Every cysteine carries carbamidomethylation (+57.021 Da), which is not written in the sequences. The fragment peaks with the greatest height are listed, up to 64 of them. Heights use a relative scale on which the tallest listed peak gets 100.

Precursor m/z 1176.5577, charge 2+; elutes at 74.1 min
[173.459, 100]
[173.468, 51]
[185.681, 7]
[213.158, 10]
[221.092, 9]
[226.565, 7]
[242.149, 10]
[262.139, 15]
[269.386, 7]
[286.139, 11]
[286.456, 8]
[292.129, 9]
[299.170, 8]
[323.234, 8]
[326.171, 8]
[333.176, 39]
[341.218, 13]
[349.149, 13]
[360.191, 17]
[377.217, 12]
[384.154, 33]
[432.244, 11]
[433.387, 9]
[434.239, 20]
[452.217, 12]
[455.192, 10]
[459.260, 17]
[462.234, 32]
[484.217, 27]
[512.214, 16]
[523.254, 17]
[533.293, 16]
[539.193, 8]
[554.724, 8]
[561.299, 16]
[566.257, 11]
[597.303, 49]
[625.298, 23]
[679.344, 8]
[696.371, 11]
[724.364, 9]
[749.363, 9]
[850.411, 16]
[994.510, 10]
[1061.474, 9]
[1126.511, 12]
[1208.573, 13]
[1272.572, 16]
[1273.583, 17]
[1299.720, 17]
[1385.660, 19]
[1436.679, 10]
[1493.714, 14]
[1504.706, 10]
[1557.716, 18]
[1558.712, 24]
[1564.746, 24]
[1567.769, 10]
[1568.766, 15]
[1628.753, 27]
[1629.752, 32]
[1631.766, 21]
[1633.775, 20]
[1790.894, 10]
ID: YGYAGLVAGDIFQM[Oxidation]TSETVADK (99%)
Mods: oxidation on M14; Molecular formula: C104H158N24O36S; Mass error: +0.7 ppm; Explained intensity: 51%; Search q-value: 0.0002
Peak assignments: y2 262.14; y3 333.18; y4 432.24; y5 533.29; y7 749.36; y8 850.41; y11 1272.57; y12 1385.66; y14 1557.72; y15 1628.75; b2 221.09; b3 384.15; b4 455.19; b5 512.21; b6 625.30; b7 724.36; y11-CH4SO 1208.57; y13-CH4SO 1436.68; y14-CH4SO 1493.71; y15-CH4SO 1564.75; a5 484.22; a6 597.30; a7 696.37; int. AGL 242.15; int. GDI 286.14; int. GYA 292.13; int. AGLV 341.22; int. GYAG 349.15; y11 iso1 1273.58; y14 iso1 1558.71; y15 iso1 1629.75

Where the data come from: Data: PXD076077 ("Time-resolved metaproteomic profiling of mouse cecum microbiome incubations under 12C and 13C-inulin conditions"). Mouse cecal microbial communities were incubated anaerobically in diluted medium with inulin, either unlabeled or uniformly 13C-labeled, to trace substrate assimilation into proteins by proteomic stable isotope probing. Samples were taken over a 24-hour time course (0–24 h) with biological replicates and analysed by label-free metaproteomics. Digestion protease: trypsin. How were the spectra acquired? On Orbitrap Fusion, using HCD.